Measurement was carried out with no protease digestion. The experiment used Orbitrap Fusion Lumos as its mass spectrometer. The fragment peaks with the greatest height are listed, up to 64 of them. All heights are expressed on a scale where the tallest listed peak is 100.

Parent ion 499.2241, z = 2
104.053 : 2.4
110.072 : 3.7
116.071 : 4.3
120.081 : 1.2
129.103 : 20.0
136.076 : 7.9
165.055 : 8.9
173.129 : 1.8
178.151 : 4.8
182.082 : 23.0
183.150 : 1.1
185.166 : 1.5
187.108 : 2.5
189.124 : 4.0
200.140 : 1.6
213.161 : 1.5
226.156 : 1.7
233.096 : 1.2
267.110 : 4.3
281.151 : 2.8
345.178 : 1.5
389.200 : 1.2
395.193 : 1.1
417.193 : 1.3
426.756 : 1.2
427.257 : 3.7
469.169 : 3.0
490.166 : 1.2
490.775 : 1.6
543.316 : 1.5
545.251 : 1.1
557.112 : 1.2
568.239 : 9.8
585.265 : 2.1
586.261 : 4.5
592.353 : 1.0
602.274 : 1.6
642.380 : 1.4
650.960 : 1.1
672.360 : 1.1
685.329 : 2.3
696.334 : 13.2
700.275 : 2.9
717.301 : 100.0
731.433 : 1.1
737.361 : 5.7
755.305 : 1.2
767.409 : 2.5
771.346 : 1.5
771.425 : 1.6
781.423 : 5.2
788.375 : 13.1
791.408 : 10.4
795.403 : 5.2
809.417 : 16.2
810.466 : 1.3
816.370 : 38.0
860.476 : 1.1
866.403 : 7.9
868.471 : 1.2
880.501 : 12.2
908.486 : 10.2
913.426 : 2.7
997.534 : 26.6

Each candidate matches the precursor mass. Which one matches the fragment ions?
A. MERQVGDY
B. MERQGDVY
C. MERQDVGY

Chosen: B (MERQGDVY). Matches among the b and y ions: 6 for A, 9 for B and 6 for C.

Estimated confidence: secure
Matched peaks:
immonium M: 104.053
immonium Y: 136.076
y1: 182.082
a2: 233.096
y2: 281.151
a3: 389.200
b3: 417.193
b4: 545.251
b5: 602.274
b6-NH3: 700.275
b6: 717.301
y6: 737.361
a7: 788.375
b7: 816.370
y7: 866.403
Likely co-fragmented peptide: HESDVKIVA, 2+, precursor 499.27. Ions: y2 189.124, b2 267.110, b4 469.169, b5 568.239, b6 696.334, y7 731.433, b7 809.417, y8 860.476, b8 908.486